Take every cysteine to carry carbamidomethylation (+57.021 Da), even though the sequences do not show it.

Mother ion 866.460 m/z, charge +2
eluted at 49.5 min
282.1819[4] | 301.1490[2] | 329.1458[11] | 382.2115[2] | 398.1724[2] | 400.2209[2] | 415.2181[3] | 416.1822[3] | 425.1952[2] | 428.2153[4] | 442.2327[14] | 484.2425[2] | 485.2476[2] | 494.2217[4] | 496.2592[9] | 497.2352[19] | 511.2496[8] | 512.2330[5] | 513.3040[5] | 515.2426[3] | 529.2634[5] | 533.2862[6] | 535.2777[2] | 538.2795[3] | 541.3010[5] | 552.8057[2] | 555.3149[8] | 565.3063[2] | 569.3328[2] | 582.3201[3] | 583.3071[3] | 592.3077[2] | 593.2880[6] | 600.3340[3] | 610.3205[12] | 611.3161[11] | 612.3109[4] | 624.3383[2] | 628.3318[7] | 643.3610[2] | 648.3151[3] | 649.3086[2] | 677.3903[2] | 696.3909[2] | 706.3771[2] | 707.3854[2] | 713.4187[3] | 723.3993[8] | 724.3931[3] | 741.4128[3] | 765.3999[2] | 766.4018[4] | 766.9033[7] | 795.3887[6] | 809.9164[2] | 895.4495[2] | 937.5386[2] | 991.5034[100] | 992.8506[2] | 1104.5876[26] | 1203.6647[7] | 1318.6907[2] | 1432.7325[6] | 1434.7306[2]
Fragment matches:
y4	533.2862
y5 +D	648.3151
y6 +F	795.3887
y8 +PV	991.5034
y8²⁺	496.2592
y9 +L	1104.5876
y9²⁺	552.8057
y10 +V	1203.6647
y11 +N(+0.98)	1318.6907
y12 +N	1432.7325
y13²⁺ +V	766.4018
y14²⁺ +S	809.9164
b5	529.2634
b6 +V	628.3318
b7 +L	741.4128
b9 +PV	937.5386
b3-H2O	282.1819
b5-H2O	511.2496
b5-NH3	512.2330
b6-H2O	610.3205
b7-H2O	723.3993
b7-NH3	724.3931
a6	600.3340
a7	713.4187
SVN internal	301.1490
VNN(+0.98) internal	329.1458
SVNN(+0.98) internal	416.1822
VNN(+0.98)V internal	428.2153
NN(+0.98)VL internal	442.2327
y13²⁺ M+1	766.9033
Match: ISVNN(+0.98)VLPVFDNLMR [favoured, 65%]; else ISVN(+0.98)NVLPVFDNLMR [outside chance, 35%]
Measured neutral mass: 1730.905 Da

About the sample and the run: Sample species: Ovis aries. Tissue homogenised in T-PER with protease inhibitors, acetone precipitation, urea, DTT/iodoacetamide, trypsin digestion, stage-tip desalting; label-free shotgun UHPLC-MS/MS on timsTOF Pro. Cleavage enzyme: trypsin. Data acquired on timsTOF Pro.